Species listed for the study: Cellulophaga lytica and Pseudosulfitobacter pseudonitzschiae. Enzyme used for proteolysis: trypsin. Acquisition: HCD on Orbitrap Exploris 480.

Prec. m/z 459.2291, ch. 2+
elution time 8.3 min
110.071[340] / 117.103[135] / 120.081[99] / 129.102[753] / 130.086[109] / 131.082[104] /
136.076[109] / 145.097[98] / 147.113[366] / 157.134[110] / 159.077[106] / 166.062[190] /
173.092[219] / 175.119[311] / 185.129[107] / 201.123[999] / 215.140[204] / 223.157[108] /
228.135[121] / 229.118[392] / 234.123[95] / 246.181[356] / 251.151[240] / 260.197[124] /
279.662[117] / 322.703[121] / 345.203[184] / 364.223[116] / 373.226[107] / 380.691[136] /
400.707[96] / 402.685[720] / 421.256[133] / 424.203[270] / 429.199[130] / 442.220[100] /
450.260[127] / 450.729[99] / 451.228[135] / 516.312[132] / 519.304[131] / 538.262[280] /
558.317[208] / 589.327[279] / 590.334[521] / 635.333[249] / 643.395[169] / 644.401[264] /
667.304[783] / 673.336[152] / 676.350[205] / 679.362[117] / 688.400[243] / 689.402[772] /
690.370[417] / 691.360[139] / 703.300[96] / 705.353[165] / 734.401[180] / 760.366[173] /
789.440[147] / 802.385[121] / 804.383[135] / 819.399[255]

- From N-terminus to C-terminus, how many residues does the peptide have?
  7 amino acid residues.

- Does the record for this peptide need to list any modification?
  No, none to report.

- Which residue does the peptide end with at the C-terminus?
  Residue: arginine (R).

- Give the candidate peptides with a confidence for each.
  IHEAYER
Probability correct: 98%
Not ruled out: none close

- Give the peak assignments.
  y5 at 667.304, y6^2+ at 402.685, immonium H at 110.071, y1 at 175.119, y4 at 538.262, b2 at 251.151, b4 at 451.228, immonium Y at 136.076, a2 at 223.157

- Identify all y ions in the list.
  y1, y4, y5 and y6.

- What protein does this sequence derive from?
  Secretion system C-terminal sorting domain-containing protein (Celly_1734, F0RBD6, Cellulophaga lytica), residues 265 to 271.